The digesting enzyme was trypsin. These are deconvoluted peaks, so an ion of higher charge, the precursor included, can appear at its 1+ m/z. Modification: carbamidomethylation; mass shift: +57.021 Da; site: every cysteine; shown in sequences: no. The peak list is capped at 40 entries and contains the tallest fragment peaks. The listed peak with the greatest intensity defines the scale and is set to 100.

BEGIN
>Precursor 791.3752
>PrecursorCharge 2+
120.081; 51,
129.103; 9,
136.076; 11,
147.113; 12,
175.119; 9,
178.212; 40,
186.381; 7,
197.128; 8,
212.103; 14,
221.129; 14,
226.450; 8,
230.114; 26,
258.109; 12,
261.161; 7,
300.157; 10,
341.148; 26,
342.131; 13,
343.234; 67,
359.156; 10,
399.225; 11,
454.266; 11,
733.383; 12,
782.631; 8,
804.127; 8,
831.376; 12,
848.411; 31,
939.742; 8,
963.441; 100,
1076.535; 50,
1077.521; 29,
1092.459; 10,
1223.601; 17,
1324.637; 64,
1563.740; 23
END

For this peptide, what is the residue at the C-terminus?
That is lysine (K).

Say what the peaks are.
120.081  imm. F
129.103  y1-H2O
147.113  y1
197.128  internal-PV
230.114  a2
258.109  b2
261.161  internal-FL
341.148  b3-H2O
342.131  b3-NH3
343.234  y3
359.156  b3
454.266  y4-H2O
733.383  y6
831.376  y7-NH3
848.411  y7
963.441  y8
1076.535  y9
1092.459  b9-H2O
1223.601  y10
1324.637  y11

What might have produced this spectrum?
{"QETFLDDFNEPVK": "99%"}